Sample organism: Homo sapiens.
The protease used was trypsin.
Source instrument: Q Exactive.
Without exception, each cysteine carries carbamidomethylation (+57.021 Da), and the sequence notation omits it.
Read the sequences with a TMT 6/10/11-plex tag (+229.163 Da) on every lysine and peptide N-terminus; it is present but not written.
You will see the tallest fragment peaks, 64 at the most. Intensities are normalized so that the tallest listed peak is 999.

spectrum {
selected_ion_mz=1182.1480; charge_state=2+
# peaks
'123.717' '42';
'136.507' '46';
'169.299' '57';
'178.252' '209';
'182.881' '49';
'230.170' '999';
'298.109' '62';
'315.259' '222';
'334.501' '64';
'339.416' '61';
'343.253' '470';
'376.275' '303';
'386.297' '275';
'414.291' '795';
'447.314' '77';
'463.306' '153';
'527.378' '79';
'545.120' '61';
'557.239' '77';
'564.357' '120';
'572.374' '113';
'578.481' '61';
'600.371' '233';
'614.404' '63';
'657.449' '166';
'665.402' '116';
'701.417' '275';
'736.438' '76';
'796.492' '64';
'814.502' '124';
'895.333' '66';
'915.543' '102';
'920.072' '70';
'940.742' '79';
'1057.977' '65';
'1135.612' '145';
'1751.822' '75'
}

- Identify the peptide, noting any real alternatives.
  LAWTLTANQPSSQATTSK
Conf.: secure, 99%

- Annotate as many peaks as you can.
  y1 at 376.275, y2 at 463.306, y3 at 564.357, y4 at 665.402, y5 at 736.438, y9 at 1135.612, b1 at 343.253, b2 at 414.291, b3 at 600.371, b4 at 701.417, b5 at 814.502, b6 at 915.543, b5-H2O at 796.492, a1 at 315.259, a2 at 386.297, a3 at 572.374, tag ion at 230.170

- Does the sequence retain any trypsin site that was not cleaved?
  No missed cleavages.